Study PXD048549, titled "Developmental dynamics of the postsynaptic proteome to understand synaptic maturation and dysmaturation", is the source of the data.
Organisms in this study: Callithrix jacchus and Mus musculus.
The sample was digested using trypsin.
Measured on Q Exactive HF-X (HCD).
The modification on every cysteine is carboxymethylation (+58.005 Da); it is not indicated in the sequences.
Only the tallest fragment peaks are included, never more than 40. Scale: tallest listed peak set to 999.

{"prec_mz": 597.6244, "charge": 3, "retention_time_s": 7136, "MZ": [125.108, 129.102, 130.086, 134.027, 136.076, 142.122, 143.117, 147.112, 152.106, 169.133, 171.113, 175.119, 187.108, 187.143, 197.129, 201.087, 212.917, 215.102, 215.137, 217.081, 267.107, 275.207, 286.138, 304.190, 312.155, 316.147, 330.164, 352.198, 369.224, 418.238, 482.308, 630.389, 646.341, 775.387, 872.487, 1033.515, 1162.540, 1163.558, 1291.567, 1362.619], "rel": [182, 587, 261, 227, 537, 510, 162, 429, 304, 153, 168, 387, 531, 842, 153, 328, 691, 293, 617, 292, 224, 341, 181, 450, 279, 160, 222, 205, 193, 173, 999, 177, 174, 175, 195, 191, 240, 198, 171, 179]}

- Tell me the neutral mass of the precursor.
  (m/z − 1.00728) × 3 = 1789.851 Da.

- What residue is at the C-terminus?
  The residue is lysine (K).

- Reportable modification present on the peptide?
  None.

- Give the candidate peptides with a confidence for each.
  - LTDVAEECQNNQLKK, probability 99%

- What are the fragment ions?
  y1-H2O at 129.102, y1-NH3 at 130.086, y1 at 147.112, a2 at 187.143, b2-H2O at 197.129, b2 at 215.137, y2 at 275.207, int. DVA at 286.138, b3-H2O at 312.155, int. TDV at 316.147, b3 at 330.164, y5 at 630.389, y7 at 872.487, y8 at 1033.515, y9 at 1162.540, y11 at 1362.619